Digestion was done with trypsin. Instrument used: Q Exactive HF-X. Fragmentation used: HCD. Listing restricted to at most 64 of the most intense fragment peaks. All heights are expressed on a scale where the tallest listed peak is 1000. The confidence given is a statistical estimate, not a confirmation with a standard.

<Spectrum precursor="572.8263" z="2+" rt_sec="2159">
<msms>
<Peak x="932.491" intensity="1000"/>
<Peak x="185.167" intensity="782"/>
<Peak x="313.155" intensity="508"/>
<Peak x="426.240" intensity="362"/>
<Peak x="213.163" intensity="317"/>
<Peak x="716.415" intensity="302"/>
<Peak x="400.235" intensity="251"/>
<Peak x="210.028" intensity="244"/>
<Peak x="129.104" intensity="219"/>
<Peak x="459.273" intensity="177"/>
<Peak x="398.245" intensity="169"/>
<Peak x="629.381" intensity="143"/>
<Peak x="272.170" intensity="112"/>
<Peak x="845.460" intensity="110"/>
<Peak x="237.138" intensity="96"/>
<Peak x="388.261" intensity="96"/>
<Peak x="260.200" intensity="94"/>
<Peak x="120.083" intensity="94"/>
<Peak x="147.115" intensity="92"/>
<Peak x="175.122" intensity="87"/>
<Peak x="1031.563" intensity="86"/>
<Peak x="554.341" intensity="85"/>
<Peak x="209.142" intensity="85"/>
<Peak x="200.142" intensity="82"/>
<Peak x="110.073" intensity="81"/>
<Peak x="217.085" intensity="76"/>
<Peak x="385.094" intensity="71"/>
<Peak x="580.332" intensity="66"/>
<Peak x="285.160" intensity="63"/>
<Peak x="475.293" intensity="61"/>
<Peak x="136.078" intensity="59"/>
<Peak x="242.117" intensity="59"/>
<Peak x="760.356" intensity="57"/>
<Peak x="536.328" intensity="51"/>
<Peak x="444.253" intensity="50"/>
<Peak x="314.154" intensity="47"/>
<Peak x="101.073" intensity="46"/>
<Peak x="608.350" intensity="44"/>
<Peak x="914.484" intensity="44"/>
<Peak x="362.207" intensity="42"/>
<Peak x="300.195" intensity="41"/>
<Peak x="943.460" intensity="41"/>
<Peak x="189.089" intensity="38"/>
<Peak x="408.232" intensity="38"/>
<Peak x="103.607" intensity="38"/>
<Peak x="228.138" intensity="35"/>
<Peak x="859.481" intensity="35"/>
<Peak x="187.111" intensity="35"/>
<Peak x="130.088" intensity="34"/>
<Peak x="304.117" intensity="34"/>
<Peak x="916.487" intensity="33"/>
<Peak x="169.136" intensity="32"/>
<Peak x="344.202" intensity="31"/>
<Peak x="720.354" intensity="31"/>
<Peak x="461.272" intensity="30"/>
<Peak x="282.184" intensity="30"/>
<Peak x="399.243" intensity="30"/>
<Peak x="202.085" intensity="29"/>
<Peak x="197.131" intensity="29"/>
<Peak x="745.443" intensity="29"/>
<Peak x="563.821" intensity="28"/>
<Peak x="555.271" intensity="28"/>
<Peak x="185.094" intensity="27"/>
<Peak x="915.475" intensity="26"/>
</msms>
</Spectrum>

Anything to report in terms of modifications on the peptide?
No reportable modification.

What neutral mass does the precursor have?
The expression (m/z − 1.00728) × 2 evaluates to 1143.638 Da.

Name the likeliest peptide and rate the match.
* IVSESGIGAGVR, probability 0.99

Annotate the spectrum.
175.122: y1, 459.273: y5, 629.381: y7, 716.415: y8, 845.460: y9, 932.491: y10, 1031.563: y11, 213.163: b2, 300.195: b3, 914.484: y10-H2O, 282.184: b3-H2O, 185.167: a2, 563.821: prec-H2O^2, 187.111: int VS, 189.089: int SE-CO, 217.085: int SE, 228.138: int GIG, 285.160: int GAGV, 304.117: int SES

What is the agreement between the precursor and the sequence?
Calculated m/z: 572.8197; error: +11.6 ppm.

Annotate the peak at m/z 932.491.
Assignment for m/z 932.491: y10, i.e. the last 10 residues (SESGIGAGVR), charge 1+.

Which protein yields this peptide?
Alanine--tRNA ligase (alaS, A0AB35G0M1, Leuconostoc gelidum), residues 699 to 710 (other genes whose proteins hold it: 1).